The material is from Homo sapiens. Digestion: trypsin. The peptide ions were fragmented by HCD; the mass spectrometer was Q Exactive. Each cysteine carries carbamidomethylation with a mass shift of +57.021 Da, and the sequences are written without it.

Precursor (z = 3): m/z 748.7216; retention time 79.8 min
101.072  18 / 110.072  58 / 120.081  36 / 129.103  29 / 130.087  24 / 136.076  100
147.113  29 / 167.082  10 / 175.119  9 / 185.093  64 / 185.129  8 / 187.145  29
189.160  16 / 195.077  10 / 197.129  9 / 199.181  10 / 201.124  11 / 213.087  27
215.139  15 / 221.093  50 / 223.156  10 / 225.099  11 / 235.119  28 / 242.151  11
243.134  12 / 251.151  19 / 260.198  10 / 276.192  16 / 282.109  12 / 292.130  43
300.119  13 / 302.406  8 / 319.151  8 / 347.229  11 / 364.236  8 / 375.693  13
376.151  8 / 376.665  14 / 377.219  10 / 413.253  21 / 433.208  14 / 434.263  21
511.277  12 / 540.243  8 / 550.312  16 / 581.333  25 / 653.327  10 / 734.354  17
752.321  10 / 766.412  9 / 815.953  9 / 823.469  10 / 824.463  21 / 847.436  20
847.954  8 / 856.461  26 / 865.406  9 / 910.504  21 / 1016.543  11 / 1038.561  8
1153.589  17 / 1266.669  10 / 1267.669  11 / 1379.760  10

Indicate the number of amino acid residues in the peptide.
The peptide is 19 residues long.

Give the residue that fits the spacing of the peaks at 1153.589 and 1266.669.
The match is leucine or isoleucine (L/I): gap 113.080, residue mass 113.084.

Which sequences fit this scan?
DPSSDLHLLLDQSK[+114.0429]FSSLK (prob. 99%)

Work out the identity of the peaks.
147.113 y1, 260.198 y2, 347.229 y3, 434.263 y4, 581.333 y5, 823.469 y6, 910.504 y7, 1038.561 y8, 1153.589 y9, 1266.669 y10, 1379.760 y11, 1016.543 y17²⁺, 213.087 b2, 300.119 b3, 752.321 b7, 376.665 b7²⁺, 865.406 b8, 433.208 b8²⁺, 129.103 y1-H2O, 130.087 y1-NH3, 195.077 b2-H2O, 282.109 b3-H2O, 185.093 a2, 201.124 internal SL, 223.156 internal LH-CO, 251.151 internal LH, 364.236 internal LHL, 101.072 immonium Q, 110.072 immonium H, 120.081 immonium F, 1267.669 y10 isotope

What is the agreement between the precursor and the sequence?
The calculated value is m/z 748.7217, and the resulting error is -0.2 ppm.

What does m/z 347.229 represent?
The ion y3 gives the peak at m/z 347.229; it corresponds to the last 3 residues (SLK), charge 1+.